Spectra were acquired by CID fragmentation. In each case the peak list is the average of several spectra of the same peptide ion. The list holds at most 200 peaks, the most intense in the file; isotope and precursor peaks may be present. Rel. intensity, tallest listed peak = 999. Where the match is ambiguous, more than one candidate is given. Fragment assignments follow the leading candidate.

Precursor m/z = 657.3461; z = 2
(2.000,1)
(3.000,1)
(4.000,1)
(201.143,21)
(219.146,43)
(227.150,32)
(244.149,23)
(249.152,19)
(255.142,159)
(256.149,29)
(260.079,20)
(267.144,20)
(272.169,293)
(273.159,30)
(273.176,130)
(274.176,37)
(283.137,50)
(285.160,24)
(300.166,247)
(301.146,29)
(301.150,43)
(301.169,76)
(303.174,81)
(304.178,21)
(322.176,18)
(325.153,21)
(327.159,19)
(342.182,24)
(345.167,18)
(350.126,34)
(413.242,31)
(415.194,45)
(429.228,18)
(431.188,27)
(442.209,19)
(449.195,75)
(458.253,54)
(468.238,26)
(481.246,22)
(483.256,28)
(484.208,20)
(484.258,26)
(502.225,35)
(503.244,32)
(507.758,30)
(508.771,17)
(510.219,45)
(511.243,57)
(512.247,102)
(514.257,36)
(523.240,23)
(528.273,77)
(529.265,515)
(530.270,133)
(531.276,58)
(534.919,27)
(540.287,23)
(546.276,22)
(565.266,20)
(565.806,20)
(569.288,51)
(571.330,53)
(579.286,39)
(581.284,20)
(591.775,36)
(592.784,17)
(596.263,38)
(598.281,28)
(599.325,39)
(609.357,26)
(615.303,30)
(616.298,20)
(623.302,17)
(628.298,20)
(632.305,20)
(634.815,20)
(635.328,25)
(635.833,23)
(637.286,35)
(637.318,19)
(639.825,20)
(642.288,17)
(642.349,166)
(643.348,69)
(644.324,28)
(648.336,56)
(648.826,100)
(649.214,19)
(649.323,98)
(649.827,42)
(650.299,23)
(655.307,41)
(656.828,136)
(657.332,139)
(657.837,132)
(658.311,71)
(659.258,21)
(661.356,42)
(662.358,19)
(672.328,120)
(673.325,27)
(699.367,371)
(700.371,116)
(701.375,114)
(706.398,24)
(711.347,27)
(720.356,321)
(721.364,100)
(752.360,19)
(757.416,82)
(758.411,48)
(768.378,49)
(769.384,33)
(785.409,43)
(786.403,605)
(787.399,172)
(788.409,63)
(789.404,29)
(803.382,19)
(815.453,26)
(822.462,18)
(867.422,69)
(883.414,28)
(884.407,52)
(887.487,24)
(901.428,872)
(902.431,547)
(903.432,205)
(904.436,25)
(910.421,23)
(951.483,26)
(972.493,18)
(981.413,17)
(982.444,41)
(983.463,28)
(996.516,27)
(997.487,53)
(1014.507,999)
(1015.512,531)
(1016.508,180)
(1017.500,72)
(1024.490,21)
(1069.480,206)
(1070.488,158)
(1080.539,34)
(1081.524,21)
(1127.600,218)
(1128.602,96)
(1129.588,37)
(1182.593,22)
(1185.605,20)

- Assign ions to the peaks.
  303.174  y2 +QR
529.265  y4 +PE
642.349  y5 +L
699.367  y6 +G
786.403  y7 +S
901.428  y8 +D
1014.507  y9 +I
507.758  y9²⁺
1127.600  y10 +L
300.166  b2 +WL
413.242  b3 +I
528.273  b4 +D
615.303  b5 +S
672.328  b6 +G
785.409  b7 +L
285.160  y2-H2O
415.194  y3-NH3
512.247  y4-NH3
768.378  y7-H2O
883.414  y8-H2O
884.407  y8-NH3
442.209  y8-H2O²⁺
997.487  y9-NH3
272.169  a2
644.324  a6
757.416  a7
648.336  p-H2O²⁺
648.826  p-NH3²⁺
657.332  p²⁺
429.228  internal LIDS
468.238  internal LPEQ
273.176  a2 isotope
274.176  a2 2nd isotope
301.169  b2 isotope
304.178  y2 isotope
530.270  y4 isotope
531.276  y4 2nd isotope
616.298  b5 isotope
643.348  y5 isotope
649.323  p-NH3²⁺ isotope
649.827  p-NH3²⁺ 2nd isotope
657.837  p²⁺ isotope
673.325  b6 isotope
700.371  y6 isotope
758.411  a7 isotope
769.384  y7-H2O isotope
787.399  y7 isotope
788.409  y7 2nd isotope
789.404  y7 3rd isotope
902.431  y8 isotope
903.432  y8 2nd isotope
904.436  y8 3rd isotope
1015.512  y9 isotope
1016.508  y9 2nd isotope
1017.500  y9 3rd isotope
1128.602  y10 isotope
1129.588  y10 2nd isotope

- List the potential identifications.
  - WLIDSGLPEQR [0.99]

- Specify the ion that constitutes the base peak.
  m/z: 1014.507 | Ion: y9 | Description: the last 9 residues (IDSGLPEQR), charge 1+

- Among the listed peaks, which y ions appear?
  y2, y4, y5, y6, y7, y8, y9 and y10.